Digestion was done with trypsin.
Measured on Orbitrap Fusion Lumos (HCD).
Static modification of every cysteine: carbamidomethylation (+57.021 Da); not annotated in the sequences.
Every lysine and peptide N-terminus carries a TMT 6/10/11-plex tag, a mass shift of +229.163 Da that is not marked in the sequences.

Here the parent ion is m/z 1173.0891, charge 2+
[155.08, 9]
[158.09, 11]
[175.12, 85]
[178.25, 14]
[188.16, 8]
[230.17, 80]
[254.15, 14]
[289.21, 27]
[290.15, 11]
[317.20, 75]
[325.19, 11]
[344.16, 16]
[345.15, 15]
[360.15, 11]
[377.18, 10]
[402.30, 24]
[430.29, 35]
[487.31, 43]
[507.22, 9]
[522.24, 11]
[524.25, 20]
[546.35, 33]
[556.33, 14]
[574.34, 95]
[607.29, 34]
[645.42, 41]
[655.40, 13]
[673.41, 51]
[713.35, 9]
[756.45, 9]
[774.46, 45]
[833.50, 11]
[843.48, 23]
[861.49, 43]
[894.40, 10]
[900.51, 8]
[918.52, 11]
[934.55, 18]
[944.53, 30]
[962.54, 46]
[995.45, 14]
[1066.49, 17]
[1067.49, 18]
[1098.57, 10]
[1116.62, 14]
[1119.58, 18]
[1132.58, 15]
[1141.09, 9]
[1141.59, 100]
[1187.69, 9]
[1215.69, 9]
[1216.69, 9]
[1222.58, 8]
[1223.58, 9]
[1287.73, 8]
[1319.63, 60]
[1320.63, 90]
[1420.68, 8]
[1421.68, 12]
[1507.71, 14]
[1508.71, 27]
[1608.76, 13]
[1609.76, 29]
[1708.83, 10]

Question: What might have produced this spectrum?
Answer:
1. SLGSVTSTPGVATSAEM[Oxidation]FSDR - 0.98

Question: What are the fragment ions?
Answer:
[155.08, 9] PG internal
[158.09, 11] y1-17
[175.12, 85] y1
[178.25, 14] ?
[188.16, 8] ?
[230.17, 80] whole tag
[254.15, 14] PGV internal
[289.21, 27] a1
[290.15, 11] y2
[317.20, 75] b1
[325.19, 11] PGVA internal
[344.16, 16] ?
[345.15, 15] ?
[360.15, 11] y3-17
[377.18, 10] y3
[402.30, 24] a2
[430.29, 35] b2
[487.31, 43] b3
[507.22, 9] y4-17
[522.24, 11] ?
[524.25, 20] y4
[546.35, 33] a4
[556.33, 14] b4-18
[574.34, 95] b4
[607.29, 34] y5-64
[645.42, 41] a5
[655.40, 13] b5-18
[673.41, 51] b5
[713.35, 9] ?
[756.45, 9] b6-18
[774.46, 45] b6
[833.50, 11] a7
[843.48, 23] b7-18
[861.49, 43] b7
[894.40, 10] y8-64
[900.51, 8] ?
[918.52, 11] ?
[934.55, 18] a8
[944.53, 30] b8-18
[962.54, 46] b8
[995.45, 14] y9-64
[1066.49, 17] y10-64
[1067.49, 18] y10-64 isotope
[1098.57, 10] ?
[1116.62, 14] b10
[1119.58, 18] ?
[1132.58, 15] ?
[1141.09, 9] parent-64^2
[1141.59, 100] ?
[1187.69, 9] a11
[1215.69, 9] b11
[1216.69, 9] b11 isotope
[1222.58, 8] y12-64
[1223.58, 9] y12-64 isotope
[1287.73, 8] ?
[1319.63, 60] y13-64
[1320.63, 90] y13-64 isotope
[1420.68, 8] y14-64
[1421.68, 12] y14-64 isotope
[1507.71, 14] y15-64
[1508.71, 27] ?
[1608.76, 13] y16-64
[1609.76, 29] ?
[1708.83, 10] ?